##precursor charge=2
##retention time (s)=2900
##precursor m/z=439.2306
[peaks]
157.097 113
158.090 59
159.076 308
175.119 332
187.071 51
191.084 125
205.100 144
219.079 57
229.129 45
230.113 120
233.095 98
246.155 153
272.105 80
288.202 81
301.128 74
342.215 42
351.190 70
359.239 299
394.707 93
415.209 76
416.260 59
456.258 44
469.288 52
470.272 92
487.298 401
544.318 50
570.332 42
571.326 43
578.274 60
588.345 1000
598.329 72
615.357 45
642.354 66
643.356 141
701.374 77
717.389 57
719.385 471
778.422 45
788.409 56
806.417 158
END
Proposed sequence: ASMTQLAR
Probability: 99%
Formula: C35H64N12O12S; Calculated mass: 876.4487 Da; Protein match: Transcriptional regulator, TetR family (SPO0743, Q5LVF9); Order not fixed by the main ion series: none
Assignments: 158.09 y1-NH3+, 159.08 b2+, 175.12 y1+, 191.08 int(SM-CO), 205.10 int(MT-CO), 219.08 int(SM), 229.13 y2-NH3+, 230.11 int(TQ), 233.10 int(MT), 246.16 y2+, 272.11 b3-H2O+, 342.22 y3-NH3+, 351.19 y6-H2O++, 359.24 y3+, 394.71 y7-H2O++, 469.29 y4-H2O+, 470.27 y4-NH3+, 487.30 y4+, 570.33 y5-H2O+, 588.35 y5+, 701.37 y6-H2O+, 719.39 y6+, 788.41 y7-H2O+, 806.42 y7+

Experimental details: Organisms in this study: Alteromonas macleodii and Ruegeria pomeroyi DSS-3. Conditions of this sample: strain: DSS-3; material: cells; medium: acetate. Cleaved with trypsin. Analysis was carried out on Orbitrap Fusion.